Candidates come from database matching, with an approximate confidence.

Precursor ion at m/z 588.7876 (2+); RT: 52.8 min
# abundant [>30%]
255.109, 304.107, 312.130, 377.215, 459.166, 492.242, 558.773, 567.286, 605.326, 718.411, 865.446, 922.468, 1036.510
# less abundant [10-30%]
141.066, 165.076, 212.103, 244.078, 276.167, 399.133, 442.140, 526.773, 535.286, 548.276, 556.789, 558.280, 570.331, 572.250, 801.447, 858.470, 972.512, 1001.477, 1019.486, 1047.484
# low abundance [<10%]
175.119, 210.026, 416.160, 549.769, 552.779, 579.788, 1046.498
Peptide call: (carb)-PNGM(ox)LIDTTR
Match confidence: probable, 90%
Theoretical neutral mass: 1175.5605 Da
Mass error: +0.1 ppm
Bonds covered: 9 of 9
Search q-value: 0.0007
From protein: Ni/Fe hydrogenase, iron-sulfur cluster-binding subunit (cbdbA131, A0A916KLK3)
Organism: Dehalococcoides mccartyi
Precursor neutral mass: 1175.561 Da
Order not fixed by the main ion series: none
Interpreted peaks: [(141.066, "b1"), (175.119, "y1"), (255.109, "b2"), (276.167, "y2"), (312.130, "b3"), (377.215, "y3"), (442.140, "b4-NH3"), (459.166, "b4"), (492.242, "y4"), (556.789, "prec-CH4SO++"), (572.250, "b5"), (579.788, "prec-H2O++"), (605.326, "y5"), (718.411, "y6"), (801.447, "y7-CH4SO"), (858.470, "y8-CH4SO"), (865.446, "y7"), (922.468, "y8"), (972.512, "y9-CH4SO"), (1019.486, "y9-NH3"), (1036.510, "y9")]

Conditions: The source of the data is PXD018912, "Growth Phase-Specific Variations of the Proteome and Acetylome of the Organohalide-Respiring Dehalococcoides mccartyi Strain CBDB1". Source organism: Dehalococcoides mccartyi CBDB1. Urea lysis with freeze/thaw and sonication, DTT/IAA, trypsin digestion, C18 desalting; acetyl-lysine peptides enriched with PTMScan antibody beads; nanoLC C18 100 min gradient, Orbitrap Fusion or Q Exactive HF, HCD data-dependent acquisition. The digesting enzyme was trypsin.